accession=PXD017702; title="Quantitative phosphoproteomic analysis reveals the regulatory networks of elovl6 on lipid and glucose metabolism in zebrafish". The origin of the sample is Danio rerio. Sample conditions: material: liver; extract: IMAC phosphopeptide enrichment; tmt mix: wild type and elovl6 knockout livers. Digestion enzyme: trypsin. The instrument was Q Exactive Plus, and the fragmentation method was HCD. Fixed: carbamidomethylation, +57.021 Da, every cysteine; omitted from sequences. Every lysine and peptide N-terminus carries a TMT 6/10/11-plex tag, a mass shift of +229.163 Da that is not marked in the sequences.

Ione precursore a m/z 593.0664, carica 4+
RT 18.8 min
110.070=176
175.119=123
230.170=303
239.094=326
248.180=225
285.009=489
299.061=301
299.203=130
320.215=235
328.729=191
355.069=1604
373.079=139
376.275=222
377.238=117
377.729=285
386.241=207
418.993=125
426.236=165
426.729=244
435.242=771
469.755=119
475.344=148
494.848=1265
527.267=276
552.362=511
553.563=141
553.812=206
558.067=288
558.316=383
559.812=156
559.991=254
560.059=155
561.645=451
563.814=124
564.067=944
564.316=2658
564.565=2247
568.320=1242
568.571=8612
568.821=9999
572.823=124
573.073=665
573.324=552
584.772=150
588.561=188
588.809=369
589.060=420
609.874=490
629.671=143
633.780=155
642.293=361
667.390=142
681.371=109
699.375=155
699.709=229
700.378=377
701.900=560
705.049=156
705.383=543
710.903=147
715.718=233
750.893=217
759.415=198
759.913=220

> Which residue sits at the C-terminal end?
That is lysine (K).

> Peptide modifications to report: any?
Yes, this peptide carries phosphorylation on S6.

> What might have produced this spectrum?
RPRDDS(+79.97)DDDGKVVK
Assignment confidence: secure, 99%

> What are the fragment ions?
precursor-H3PO4(4+) 13C at 568.821; precursor-H3PO4(4+) at 568.571; y5(2+) at 494.848; b5(2+) at 435.242; y9-H3PO4(2+) at 701.900; y6(2+) at 552.362; y7(2+) at 609.874; precursor-NH3(4+) 13C at 589.060; precursor-NH3(4+) at 588.809; b9-H3PO4(2+) at 642.293; cleaved tag at 230.170; b4(2+) at 377.729; b7-H3PO4(2+) at 527.267; b5-NH3(2+) at 426.729; b3(2+) at 320.215; y1 at 376.275; y10-H3PO4(2+) 13C at 759.913; y9(2+) at 750.893; y10-H3PO4(2+) at 759.415; precursor-H2O(4+) at 588.561; b5-H2O(2+) at 426.236; y2 at 475.344; y8(2+) at 667.390; b6-H3PO4(2+) at 469.755

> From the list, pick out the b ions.
b3, b4 and b5.

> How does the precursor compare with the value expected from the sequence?
The calculated m/z comes out at 593.0662, for an error of +0.4 ppm.

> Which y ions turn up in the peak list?
y1, y2, y5, y6, y7, y8 and y9.

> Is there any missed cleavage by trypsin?
2, C-terminal to R3 and K11.